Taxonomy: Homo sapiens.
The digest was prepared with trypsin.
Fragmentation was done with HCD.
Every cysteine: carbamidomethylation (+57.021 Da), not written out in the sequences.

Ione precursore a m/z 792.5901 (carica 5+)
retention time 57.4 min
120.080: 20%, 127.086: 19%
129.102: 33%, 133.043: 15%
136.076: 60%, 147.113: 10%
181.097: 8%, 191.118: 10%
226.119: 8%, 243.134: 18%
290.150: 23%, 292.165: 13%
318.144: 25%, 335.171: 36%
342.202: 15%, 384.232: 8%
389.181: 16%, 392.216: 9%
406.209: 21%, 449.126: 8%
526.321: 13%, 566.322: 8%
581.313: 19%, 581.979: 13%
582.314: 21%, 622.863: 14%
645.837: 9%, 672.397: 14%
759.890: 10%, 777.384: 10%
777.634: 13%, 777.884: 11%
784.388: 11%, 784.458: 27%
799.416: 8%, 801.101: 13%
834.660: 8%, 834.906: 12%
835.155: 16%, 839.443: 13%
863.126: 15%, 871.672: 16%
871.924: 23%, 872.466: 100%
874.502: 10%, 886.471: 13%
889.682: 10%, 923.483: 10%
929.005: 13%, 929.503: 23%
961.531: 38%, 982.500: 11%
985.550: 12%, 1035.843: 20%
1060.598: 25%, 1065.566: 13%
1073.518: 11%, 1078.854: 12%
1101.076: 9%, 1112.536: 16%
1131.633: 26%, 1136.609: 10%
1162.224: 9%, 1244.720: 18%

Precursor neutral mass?
Multiplying (m/z − 1.00728) by 5 gives a neutral mass of 3957.914 Da.

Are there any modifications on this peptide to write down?
Yes, list carbamylation on the N-terminus.

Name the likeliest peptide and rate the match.
[Carbamyl]-YKAAFTECCQAADKAACLLPKLDELRDEGKASSAK (prob. 98%)

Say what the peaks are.
  147.113 y1
  392.216 y4
  581.313 y11(2+)
  645.837 y12(2+)
  759.890 y14(2+)
  872.466 y16(2+)
  581.979 y16(3+)
  929.005 y17(2+)
  985.550 y18(2+)
  1065.566 y19(2+)
  1101.076 y20(2+)
  1136.609 y21(2+)
  886.471 y25(3+)
  982.500 y27(3+)
  1035.843 y28(3+)
  1078.854 y29(3+)
  1112.536 y30(3+)
  335.171 b2
  406.209 b3
  129.102 y1-H2O
  318.144 b2-NH3
  389.181 b3-NH3
  243.134 internal-EL
  290.150 internal-AAF
  449.126 internal-CCQ
  120.080 immonium F
  133.043 immonium C(cam)
  136.076 immonium Y
  582.314 y16(3+) 13C
  929.503 y17(2+) 13C

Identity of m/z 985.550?
m/z 985.550 is identified as y18(2+), representing the last 18 residues (LLPKLDELRDEGKASSAK), charge 2+.

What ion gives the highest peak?
The ion observed at m/z 872.466 is y16(2+). It represents the last 16 residues (PKLDELRDEGKASSAK), charge 2+.

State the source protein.
Albumin (ALB, P02768), residues 185 to 219.